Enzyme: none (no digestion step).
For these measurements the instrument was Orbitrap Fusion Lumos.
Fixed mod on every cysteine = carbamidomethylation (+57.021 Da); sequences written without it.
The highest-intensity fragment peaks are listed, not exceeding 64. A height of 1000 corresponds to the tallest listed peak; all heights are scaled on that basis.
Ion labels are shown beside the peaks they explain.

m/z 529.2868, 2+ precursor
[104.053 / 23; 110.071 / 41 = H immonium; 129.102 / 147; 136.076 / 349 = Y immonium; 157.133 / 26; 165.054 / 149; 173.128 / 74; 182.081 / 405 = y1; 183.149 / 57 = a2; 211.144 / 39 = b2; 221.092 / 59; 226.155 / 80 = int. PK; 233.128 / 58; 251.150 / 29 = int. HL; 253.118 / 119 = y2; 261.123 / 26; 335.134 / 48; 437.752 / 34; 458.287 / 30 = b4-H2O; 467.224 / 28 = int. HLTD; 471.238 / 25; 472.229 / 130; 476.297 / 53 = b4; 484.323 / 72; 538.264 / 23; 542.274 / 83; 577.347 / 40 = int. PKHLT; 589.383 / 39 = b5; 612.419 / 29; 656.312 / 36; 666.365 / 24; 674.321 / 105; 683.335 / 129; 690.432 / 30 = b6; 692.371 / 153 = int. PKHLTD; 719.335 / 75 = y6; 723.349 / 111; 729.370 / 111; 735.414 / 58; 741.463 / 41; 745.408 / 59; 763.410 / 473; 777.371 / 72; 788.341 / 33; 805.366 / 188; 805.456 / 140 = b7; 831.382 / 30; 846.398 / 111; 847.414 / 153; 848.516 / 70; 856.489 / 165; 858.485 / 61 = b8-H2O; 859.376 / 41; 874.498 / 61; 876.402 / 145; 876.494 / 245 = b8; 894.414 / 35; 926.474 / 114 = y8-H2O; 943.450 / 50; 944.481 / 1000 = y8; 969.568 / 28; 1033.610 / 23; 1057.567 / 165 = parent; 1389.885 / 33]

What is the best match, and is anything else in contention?
IPKHLTDAY [0.99]